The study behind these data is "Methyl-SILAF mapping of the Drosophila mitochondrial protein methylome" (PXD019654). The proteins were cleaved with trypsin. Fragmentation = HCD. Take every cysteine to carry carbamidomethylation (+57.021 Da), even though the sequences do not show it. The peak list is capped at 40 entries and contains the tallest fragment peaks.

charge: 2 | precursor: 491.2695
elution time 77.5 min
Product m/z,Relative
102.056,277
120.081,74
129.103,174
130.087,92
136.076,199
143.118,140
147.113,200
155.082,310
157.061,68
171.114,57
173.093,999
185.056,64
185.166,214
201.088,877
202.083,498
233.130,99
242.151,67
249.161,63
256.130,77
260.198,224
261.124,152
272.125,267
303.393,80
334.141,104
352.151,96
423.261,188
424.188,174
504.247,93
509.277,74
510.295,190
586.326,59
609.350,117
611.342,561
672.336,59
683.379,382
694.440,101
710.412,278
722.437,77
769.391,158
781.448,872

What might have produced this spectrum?
AEAVTSYLK
Confidence: very strong

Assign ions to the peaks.
147.113 y1, 260.198 y2, 423.261 y3, 510.295 y4, 611.342 y5, 710.412 y6, 781.448 y7, 201.088 b2, 272.125 b3, 129.103 y1-H2O, 130.087 y1-NH3, 173.093 a2, 143.118 AV-CO internal, 171.114 AV internal, 334.141 TSY-H2O internal, 352.151 TSY internal, 102.056 imm(E), 136.076 imm(Y)

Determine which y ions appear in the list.
y1, y2, y3, y4, y5, y6 and y7.

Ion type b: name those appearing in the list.
b2 and b3.

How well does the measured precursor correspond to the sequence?
The computed m/z is 491.2662; the error is therefore +6.7 ppm.

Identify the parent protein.
Glycerol-3-phosphate dehydrogenase (Gpo1, Q7K569), residues 455 to 463.